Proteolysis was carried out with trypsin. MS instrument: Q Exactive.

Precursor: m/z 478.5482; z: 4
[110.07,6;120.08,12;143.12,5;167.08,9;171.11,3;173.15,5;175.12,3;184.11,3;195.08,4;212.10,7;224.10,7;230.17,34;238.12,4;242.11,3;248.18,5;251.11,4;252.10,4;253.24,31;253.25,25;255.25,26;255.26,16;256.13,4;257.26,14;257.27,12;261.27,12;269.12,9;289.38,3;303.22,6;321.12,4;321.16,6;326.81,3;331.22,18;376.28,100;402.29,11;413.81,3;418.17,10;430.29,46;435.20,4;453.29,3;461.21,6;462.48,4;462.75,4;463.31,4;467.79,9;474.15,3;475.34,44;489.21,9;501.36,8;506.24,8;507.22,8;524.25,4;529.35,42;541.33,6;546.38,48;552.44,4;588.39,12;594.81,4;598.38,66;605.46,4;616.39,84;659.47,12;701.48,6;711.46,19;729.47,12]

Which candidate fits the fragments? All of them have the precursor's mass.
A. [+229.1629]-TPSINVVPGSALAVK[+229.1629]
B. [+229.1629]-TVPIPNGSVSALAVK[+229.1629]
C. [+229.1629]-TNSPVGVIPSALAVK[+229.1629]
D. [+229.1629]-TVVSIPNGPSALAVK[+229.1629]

Option D: [+229.1629]-TVVSIPNGPSALAVK[+229.1629]. How many b and y ions does each candidate match? 5 for A, 6 for B, 5 for C and 9 for D.

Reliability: almost certain
Assignments:
* 376.28 = y1
* 475.34 = y2
* 546.38 = y3
* 659.47 = y4
* 331.22 = b1
* 430.29 = b2
* 529.35 = b3
* 616.39 = b4
* 729.47 = b5
* 598.38 = b4-H2O
* 711.46 = b5-H2O
* 303.22 = a1
* 402.29 = a2
* 501.36 = a3
* 588.39 = a4
* 701.48 = a5
* 143.12 = internal AV-CO
* 171.11 = internal AV
* 184.11 = internal PN-CO
* 212.10 = internal PN
* 224.10 = internal GPS-H2O
* 238.12 = internal PSA-H2O
* 242.11 = internal GPS
* 256.13 = internal PSA
* 269.12 = internal PNG
* 524.25 = internal PNGPSA
* 230.17 = tag ion